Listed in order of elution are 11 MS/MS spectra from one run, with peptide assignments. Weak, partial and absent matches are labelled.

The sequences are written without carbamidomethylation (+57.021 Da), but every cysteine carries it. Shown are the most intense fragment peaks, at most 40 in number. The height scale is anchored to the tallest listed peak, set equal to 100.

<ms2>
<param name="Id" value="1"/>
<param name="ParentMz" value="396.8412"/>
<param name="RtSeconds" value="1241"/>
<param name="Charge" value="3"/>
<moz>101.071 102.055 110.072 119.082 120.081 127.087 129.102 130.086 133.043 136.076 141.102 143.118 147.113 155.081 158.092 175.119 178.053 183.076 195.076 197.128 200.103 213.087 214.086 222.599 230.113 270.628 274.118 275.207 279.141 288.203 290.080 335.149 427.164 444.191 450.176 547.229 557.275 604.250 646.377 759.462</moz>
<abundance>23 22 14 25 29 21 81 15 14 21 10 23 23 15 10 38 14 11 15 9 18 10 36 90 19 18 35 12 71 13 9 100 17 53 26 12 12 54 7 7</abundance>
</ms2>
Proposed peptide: none found

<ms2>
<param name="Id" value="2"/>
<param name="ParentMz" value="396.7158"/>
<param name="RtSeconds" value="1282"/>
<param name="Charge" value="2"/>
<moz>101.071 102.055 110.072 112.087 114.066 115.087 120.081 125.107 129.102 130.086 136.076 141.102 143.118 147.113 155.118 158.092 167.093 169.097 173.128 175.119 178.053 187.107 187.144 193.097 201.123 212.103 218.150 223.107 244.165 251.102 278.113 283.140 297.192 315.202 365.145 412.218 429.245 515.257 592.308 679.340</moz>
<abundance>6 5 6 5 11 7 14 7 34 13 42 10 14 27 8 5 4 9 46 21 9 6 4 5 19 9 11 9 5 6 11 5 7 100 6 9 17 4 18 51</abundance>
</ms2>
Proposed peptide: LSYNPAK
Confidence: very high
Alternative assignments: -
Bonds covered: 6 of 6
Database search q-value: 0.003
Residues the ladder does not order: none
Peak assignments:
129.102  y_1-H2O
130.086  y_1-NH3
136.076  imm. Y
141.102  internal PA-CO
147.113  y_1
169.097  internal PA
173.128  a_2
201.123  b_2
212.103  internal NP
218.150  y_2
223.107  internal SY-CO
251.102  internal SY
278.113  internal YN
283.140  internal NPA
297.192  y_3-H2O
315.202  y_3
365.145  internal SYN
412.218  y_4-NH3
429.245  y_4
592.308  y_5
679.340  y_6

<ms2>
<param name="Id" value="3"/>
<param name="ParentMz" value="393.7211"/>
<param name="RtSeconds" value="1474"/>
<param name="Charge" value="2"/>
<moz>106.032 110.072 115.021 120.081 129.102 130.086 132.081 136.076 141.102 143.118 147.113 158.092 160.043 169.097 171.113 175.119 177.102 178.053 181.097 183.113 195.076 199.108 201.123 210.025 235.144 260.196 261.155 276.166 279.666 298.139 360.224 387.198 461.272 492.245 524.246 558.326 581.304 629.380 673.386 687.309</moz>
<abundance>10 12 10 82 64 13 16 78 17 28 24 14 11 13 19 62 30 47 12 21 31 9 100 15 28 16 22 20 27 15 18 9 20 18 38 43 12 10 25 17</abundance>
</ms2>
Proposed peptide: DLPTVGGK
Confidence: high
Alternative assignments: -
Bonds covered: 5 of 7
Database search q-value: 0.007
Residues the ladder does not order: D1-L2
Peak assignments:
129.102  y_1-H2O
130.086  y_1-NH3
147.113  y_1
201.123  a_2
261.155  y_3
279.666  y_6 2+
360.224  y_4
461.272  y_5
558.326  y_6

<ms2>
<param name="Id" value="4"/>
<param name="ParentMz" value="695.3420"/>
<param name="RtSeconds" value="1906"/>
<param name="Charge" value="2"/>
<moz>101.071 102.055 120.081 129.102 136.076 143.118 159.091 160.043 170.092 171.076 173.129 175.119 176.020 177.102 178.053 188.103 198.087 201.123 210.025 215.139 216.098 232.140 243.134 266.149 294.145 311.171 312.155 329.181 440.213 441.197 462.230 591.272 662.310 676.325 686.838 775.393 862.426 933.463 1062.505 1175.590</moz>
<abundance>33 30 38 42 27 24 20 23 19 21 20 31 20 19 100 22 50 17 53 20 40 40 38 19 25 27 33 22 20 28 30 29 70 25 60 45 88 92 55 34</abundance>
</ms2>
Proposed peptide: AALEDTLAETEAR
Confidence: very low
Alternative assignments: -
Peak assignments:
102.055  imm. E
175.119  y_1
676.325  y_6
686.838  prec-NH3 2+

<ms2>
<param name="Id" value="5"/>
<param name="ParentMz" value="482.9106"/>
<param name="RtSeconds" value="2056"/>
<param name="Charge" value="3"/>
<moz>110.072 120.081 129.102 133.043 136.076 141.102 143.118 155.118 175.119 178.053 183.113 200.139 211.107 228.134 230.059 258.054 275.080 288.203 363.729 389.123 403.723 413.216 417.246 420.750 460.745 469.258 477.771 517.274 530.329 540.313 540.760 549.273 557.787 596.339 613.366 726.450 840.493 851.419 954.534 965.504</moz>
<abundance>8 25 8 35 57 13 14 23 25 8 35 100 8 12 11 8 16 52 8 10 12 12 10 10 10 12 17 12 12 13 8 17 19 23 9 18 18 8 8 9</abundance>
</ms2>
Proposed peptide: not identified

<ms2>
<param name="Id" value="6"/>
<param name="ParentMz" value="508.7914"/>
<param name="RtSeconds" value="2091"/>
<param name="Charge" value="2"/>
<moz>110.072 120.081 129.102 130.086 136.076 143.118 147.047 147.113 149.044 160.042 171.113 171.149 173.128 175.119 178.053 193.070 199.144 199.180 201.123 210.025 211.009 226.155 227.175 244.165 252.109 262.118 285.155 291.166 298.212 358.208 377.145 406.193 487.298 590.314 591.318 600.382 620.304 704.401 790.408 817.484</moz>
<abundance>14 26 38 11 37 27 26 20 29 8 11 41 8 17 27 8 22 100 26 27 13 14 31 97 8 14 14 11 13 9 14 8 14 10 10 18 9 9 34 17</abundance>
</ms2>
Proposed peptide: LIAVNFDPK
Confidence: high
Alternative assignments: -
Bonds covered: 5 of 8
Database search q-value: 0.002
Residues the ladder does not order: N5-D7
Peak assignments:
120.081  imm. F
129.102  y_1-H2O
130.086  y_1-NH3
147.113  y_1
199.180  a_2
226.155  y_2-H2O
227.175  b_2
244.165  y_2
285.155  internal AVN
298.212  b_3
377.145  internal NFD
620.304  y_5
790.408  y_7

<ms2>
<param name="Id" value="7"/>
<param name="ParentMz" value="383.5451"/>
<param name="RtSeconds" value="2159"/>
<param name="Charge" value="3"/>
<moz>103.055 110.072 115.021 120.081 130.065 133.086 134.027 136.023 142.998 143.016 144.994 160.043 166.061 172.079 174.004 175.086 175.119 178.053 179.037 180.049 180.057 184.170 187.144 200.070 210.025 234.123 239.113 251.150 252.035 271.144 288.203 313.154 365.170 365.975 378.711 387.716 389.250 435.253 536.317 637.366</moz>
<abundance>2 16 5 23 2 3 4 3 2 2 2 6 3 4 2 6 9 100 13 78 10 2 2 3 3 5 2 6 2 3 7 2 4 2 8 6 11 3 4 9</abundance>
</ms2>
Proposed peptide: NFLHTFTIR
Confidence: high
Alternative assignments: -
Bonds covered: 6 of 8
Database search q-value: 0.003
Residues the ladder does not order: N1-L3
Peak assignments:
110.072  imm. H
120.081  imm. F
175.119  y_1
234.123  a_2
288.203  y_2
378.711  y_6-H2O 2+
387.716  y_6 2+
389.250  y_3
435.253  y_7-H2O 2+
536.317  y_4
637.366  y_5

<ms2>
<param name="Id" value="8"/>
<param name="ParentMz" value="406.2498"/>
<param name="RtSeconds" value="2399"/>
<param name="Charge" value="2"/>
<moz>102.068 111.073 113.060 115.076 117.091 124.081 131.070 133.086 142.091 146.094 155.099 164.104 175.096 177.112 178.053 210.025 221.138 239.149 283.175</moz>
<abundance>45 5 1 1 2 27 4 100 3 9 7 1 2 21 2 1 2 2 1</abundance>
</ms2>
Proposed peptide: unknown

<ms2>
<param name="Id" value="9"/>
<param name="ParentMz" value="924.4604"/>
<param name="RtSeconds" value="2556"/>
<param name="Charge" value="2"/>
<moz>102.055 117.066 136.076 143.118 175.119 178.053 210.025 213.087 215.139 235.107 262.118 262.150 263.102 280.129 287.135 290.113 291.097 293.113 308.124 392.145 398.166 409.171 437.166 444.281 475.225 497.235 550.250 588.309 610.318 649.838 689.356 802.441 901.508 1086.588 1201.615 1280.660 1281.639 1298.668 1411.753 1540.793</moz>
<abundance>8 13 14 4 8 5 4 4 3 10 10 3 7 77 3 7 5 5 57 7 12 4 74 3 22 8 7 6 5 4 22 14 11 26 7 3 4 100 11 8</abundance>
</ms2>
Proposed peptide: none found

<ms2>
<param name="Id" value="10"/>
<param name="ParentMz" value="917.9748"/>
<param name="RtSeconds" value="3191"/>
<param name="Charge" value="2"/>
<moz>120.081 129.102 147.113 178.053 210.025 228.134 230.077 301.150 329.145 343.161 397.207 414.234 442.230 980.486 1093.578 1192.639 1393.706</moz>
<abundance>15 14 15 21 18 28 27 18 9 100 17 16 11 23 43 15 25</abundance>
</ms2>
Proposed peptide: INDVSNVLTDFEELVK
Confidence: high
Alternative assignments: -
Bonds covered: 7 of 15
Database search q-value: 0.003
Residues the ladder does not order: I1-N2, S5-N6, T9-V15
Peak assignments:
120.081  imm. F
129.102  y_1-H2O
147.113  y_1
228.134  b_2
230.077  internal ND
301.150  internal VSN
329.145  internal NDV
343.161  b_3
414.234  a_4
442.230  b_4
980.486  y_8
1093.578  y_9
1192.639  y_10
1393.706  y_12

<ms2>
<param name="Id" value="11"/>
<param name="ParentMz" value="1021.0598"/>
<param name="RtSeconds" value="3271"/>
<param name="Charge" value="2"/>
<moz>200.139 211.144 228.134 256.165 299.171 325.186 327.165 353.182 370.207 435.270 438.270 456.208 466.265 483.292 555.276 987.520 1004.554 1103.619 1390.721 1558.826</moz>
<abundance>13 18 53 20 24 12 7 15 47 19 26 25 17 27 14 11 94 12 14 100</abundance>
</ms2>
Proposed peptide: AALNLPASAEVPPIFDFLR
Confidence: high
Alternative assignments: -
Bonds covered: 7 of 18
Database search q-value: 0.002
Residues the ladder does not order: A1-L3, P6-A7, S8-E10, P12-D16, F17-R19
Peak assignments:
200.139  internal LN-CO
211.144  internal LP
228.134  internal LN
256.165  b_3
299.171  internal ALN
325.186  internal NLP
327.165  internal PASA
353.182  b_4-NH3
370.207  b_4
435.270  y_3
438.270  internal LNLP
456.208  internal PASAE
466.265  b_5-NH3
483.292  b_5
555.276  internal PASAEV
987.520  y_8-NH3
1004.554  y_8
1103.619  y_9
1390.721  y_12
1558.826  y_14

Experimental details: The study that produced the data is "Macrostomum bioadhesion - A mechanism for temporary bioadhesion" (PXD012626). Origin (species): Macrostomum lignano. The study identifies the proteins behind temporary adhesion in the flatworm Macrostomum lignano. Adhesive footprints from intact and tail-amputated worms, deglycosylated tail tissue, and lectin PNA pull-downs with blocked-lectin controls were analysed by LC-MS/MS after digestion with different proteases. Sample conditions: strain: DV1; material: adhesive footprints. The peptides result from digestion with trypsin. Tandem mass spectra were obtained on Q Exactive by means of HCD fragmentation.